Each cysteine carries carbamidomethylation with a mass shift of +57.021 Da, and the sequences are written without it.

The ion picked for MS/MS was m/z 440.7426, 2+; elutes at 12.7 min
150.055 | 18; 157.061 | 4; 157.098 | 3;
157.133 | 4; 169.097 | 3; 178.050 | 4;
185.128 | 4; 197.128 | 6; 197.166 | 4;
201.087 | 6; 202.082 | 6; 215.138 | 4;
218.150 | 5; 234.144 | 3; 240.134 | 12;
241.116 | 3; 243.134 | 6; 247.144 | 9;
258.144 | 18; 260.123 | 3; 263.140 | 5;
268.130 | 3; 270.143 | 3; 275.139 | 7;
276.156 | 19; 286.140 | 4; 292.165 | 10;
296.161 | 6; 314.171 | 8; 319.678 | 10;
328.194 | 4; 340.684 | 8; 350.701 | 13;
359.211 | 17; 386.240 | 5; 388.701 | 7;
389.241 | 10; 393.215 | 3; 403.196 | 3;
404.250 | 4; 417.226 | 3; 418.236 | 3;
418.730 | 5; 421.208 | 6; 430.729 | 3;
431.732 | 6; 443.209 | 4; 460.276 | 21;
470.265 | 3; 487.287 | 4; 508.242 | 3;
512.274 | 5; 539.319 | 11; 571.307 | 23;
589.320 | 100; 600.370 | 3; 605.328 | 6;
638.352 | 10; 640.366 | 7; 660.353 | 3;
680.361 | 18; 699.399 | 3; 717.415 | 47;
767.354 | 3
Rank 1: YKEALEK
Confidence in the match: secure
Modified residues: none | Formula: C40H65N9O13 | Theoretical neutral mass: 879.4702 Da | Intensity explained: 60% | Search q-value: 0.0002 | From protein: Glutamate synthase [NADPH] large chain (gltB, O67512) | Location: 717-723 | Residues the ladder does not order: E6-K7
Marked peaks:
157.133  internal AL-CO
185.128  internal AL
201.087  internal EA
215.138  internal LE-CO
243.134  internal LE
258.144  y2-H2O+
275.139  b2-NH3+
276.156  y2+
292.165  b2+
296.161  internal EAL-H2O
314.171  internal EAL
350.701  y6-NH3++
359.211  y6++
389.241  y3+
393.215  a3+
403.196  b3-H2O+
421.208  b3+
460.276  y4+
571.307  y5-H2O+
589.320  y5+
605.328  b5+
699.399  y6-H2O+
717.415  y6+

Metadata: The sample analysed here came from Aquifex aeolicus. Protease for the digest: trypsin. Data were collected with HCD fragmentation on Q Exactive.